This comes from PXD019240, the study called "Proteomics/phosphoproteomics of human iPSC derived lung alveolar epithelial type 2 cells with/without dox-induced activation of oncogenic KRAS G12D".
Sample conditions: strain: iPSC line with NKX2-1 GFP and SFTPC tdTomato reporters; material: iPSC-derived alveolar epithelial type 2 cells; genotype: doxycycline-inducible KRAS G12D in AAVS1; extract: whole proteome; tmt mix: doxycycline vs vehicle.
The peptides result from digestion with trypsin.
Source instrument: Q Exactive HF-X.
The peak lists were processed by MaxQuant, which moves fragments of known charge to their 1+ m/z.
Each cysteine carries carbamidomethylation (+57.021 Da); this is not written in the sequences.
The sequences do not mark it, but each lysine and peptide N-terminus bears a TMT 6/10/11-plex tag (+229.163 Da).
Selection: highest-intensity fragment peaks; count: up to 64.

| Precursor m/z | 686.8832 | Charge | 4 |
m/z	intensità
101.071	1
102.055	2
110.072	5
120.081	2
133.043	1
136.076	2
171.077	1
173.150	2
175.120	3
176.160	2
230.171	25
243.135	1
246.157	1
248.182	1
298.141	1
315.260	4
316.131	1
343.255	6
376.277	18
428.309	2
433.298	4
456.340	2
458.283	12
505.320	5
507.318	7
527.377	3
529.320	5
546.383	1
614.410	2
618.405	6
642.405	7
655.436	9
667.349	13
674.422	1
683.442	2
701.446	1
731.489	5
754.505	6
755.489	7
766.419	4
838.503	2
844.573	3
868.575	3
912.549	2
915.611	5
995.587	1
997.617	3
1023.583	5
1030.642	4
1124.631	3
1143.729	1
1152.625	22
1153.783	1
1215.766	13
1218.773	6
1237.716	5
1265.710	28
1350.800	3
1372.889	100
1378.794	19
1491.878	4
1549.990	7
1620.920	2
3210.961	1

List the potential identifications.
TLLGSHGQELLIEGTSLVCMK
How sure: high

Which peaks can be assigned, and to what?
101.07 immonium Q, 102.06 immonium E, 110.07 immonium H, 133.04 immonium C(cam), 230.17 cleaved tag, 376.28 y1, 507.32 y2, 614.41 b4, 667.35 y3, 701.45 b5, 766.42 y4, 838.50 b6, 995.59 a8, 1023.58 b8, 1124.63 a9, 1152.63 b9, 1237.72 a10, 1265.71 b10, 1350.80 a11, 1378.79 b11, 1491.88 b12, 1620.92 b13

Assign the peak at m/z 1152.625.
Ion b9 is the peak at m/z 1152.625: the first 9 residues (TLLGSHGQE), charge 1+.